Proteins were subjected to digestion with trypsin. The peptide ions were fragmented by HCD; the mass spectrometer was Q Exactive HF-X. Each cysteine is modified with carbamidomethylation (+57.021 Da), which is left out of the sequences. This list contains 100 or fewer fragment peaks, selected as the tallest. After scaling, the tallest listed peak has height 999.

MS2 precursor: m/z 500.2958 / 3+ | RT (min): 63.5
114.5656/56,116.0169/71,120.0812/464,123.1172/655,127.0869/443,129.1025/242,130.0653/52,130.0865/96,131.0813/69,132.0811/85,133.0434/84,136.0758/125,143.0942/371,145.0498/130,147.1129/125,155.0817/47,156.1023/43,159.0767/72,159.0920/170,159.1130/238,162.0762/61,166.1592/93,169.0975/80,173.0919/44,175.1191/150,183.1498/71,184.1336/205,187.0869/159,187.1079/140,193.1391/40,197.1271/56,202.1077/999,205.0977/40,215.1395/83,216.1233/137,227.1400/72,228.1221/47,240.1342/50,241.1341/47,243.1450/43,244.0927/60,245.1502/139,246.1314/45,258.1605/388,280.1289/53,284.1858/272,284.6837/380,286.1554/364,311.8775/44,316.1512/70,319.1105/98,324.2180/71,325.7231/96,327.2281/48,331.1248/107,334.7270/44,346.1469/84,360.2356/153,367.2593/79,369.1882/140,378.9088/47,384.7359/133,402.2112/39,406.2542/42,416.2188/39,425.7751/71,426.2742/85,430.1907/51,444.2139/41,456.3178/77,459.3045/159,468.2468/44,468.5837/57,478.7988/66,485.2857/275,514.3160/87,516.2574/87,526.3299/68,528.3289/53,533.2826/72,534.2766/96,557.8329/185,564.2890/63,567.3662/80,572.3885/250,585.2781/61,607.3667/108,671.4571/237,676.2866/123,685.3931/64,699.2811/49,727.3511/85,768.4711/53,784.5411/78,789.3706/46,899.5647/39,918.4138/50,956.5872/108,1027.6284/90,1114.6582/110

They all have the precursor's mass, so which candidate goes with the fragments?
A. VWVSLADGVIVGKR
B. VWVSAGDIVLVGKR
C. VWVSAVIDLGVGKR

Option B, VWVSAGDIVLVGKR.

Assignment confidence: 0.99
Explained peaks: 258.1605 a_2; 286.1554 b_2; 572.3885 y_5; 671.4571 y_6; 557.8329 y_11(2+); 159.0920 Imm-W; 459.3045 y_4; 360.2356 y_3; 175.1191 y_1; 1114.6582 y_11; 607.3667 y_12(2+); 956.5872 y_9; 331.1248 internal SAGD; 1027.6284 y_10; 514.3160 y_10(2+); 784.5411 y_7; 478.7988 y_9(2+); 244.0927 internal AGD; 899.5647 y_8